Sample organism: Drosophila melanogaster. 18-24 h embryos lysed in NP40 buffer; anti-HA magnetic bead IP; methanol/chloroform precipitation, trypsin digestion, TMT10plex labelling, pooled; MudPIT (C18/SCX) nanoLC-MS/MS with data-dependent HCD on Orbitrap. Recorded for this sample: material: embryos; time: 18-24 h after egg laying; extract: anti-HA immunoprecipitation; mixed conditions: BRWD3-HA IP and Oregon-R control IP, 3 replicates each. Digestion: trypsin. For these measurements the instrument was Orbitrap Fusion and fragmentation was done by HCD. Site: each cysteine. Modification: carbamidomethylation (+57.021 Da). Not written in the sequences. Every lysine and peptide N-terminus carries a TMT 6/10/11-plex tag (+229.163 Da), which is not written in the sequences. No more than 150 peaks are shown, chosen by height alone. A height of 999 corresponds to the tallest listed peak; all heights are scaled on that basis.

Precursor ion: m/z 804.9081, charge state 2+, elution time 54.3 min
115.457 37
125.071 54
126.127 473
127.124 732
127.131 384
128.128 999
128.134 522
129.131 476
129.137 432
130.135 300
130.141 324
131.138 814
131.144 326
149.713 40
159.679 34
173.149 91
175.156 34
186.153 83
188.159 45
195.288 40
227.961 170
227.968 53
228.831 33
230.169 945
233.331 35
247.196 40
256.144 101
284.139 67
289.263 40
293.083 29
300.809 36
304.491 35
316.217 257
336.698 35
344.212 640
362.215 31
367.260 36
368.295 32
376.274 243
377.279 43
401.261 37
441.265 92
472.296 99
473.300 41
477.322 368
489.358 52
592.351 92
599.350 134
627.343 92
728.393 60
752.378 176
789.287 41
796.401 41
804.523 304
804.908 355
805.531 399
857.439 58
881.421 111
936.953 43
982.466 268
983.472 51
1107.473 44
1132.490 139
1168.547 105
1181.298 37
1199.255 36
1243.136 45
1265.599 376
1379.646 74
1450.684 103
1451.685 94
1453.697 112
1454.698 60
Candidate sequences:
#1 NPWTECDTK: 0.99
Mods: only the fixed ones | Monoisotopic mass: 1607.8019 Da | Bonds covered: 8 of 8 | Order taken from the database: none
Fragment ions: tag reporter 126.127, tag reporter 127.124, tag reporter 127.131, tag reporter 128.128, tag reporter 128.134, tag reporter 129.131, tag reporter 129.137, tag reporter 130.135, tag reporter 130.141, tag reporter 131.138, tag reporter 131.144, intact tag 230.169, internal PW-CO 256.144, internal PW 284.139, a1 316.217, b1 344.212, y1 376.274, y1 iso1 377.279, b2 441.265, y2 477.322, y3 592.351, a3 599.350, b3 627.343, b4 728.393, y4 752.378, internal PWTECD 789.287, p^2 804.908, b5 857.439, y5 881.421, y6 982.466, y6 iso1 983.472, b7 1132.490, y7 1168.547, y8 1265.599